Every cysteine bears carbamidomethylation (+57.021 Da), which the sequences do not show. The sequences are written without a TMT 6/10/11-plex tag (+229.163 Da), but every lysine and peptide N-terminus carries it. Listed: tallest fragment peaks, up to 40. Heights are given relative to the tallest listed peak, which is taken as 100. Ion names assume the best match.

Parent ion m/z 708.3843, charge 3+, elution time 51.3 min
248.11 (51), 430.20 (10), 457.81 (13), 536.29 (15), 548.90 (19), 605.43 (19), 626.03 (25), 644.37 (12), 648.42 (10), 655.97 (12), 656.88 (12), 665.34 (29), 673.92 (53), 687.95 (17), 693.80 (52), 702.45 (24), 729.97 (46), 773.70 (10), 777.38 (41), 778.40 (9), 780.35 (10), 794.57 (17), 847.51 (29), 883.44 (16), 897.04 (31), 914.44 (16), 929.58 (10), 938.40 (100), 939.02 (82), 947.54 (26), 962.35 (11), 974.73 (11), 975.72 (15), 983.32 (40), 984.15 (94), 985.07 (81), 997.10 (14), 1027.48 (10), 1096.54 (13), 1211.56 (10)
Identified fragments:
457.81  b6++
548.90  y10++ or b8-H2O++
605.43  y5+ or y11++
644.37  b4-H2O+
673.92  y12++
702.45  y6+
777.38  b5+
778.40  b5+ 13C
914.44  b6+
1027.48  b7+
1096.54  y10+ or b8-H2O+
1211.56  b9+
Putative peptide: GNNFN[Deamidated]HISPIPPVPHPR
Assignment confidence: 0.35
Close rivals: GN[Deamidated]NFNHISPIPPVPHPR (0.10); GNN[Deamidated]FNHISPIPPVPHPR (0.10)
These differ only in where the modification sits.

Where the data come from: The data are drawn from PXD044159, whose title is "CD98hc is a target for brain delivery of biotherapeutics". Organism of origin: Homo sapiens. Digestion: trypsin. Data were collected with CID fragmentation on Orbitrap Fusion. Low-resolution MS/MS; allow 0.5 m/z on fragment masses.